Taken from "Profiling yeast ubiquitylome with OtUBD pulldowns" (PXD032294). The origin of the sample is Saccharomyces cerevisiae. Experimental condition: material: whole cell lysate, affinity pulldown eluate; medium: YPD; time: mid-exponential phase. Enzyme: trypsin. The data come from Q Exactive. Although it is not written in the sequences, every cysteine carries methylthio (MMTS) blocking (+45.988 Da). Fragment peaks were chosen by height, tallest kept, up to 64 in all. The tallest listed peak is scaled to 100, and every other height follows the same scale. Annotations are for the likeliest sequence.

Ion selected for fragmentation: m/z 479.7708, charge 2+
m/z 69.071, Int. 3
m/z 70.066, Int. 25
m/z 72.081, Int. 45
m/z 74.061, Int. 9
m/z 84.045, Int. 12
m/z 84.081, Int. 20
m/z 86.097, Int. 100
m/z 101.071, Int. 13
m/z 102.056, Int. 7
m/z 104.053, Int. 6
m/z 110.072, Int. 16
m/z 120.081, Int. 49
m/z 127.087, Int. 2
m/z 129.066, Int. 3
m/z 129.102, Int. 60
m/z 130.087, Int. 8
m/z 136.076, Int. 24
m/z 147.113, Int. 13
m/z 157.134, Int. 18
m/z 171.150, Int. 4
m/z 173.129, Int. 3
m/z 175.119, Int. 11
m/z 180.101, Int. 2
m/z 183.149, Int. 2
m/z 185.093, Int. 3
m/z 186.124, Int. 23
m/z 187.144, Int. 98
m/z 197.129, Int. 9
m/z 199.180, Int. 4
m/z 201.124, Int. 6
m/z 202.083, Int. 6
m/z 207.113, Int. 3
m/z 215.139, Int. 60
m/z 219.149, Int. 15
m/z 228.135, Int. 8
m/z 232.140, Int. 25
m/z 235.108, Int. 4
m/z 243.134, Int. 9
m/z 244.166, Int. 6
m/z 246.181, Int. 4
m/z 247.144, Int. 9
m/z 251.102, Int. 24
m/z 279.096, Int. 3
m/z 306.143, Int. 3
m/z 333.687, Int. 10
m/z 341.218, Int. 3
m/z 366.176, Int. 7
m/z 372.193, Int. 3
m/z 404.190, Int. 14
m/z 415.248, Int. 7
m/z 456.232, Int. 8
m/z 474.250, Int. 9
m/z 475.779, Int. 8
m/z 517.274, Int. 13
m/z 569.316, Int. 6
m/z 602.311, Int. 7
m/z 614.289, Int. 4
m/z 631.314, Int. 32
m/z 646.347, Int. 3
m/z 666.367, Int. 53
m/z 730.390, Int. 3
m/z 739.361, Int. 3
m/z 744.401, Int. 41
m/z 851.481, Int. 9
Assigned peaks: y1 +R 175.119, y2 +G 232.140, y4 +GD 404.190, y5 +L 517.274, y6 +N 631.314, y7 +I 744.401, b2 +TI 215.139, y6-NH3 614.289, b2-H2O 197.129, a1 74.061, a2 187.144, internal IN 228.135, internal IIN 341.218, immonium L/I 86.097
Putative peptide: TIINLGDGR
How sure: 0.99
Competing matches: n/a
Calculated mass: 957.5243 Da; Matched intensity: 42%; Backbone bonds with an ion: 6 of 8; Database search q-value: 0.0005; Species: Saccharomyces cerevisiae; Observed mass: 957.527 Da